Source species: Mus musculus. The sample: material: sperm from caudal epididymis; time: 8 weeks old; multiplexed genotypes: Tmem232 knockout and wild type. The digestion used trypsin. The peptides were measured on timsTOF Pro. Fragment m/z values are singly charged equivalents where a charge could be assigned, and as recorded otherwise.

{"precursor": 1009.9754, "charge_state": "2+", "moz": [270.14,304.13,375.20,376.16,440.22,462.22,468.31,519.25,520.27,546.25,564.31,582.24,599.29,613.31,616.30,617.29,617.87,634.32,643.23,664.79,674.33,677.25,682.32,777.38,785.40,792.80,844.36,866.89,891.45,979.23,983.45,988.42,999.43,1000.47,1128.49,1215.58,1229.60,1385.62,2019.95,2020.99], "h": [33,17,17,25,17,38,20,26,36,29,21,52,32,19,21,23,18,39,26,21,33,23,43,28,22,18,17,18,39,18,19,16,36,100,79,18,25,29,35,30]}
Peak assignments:
519.25	y4+
546.25	b5-NH3+
616.30	b6-H2O+
617.29	b6-NH3+
634.32	b6+
664.79	y11++
682.32	y5+
891.45	b9+
999.43	y8+
1128.49	y9+
1385.62	y12+
Possible peptides:
1) SFNLTAGSLESTEYTYVH, 85%
Modifications: none | Chemical formula: C90H131N21O32 | Precursor mass error: +4.6 ppm | Share of listed intensity explained: 33% | Bond coverage: 6 of 17 | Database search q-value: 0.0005 | Protein's organism: Mus musculus | Observed mass: 2017.936 Da | Cleavage: one end was not made by the enzyme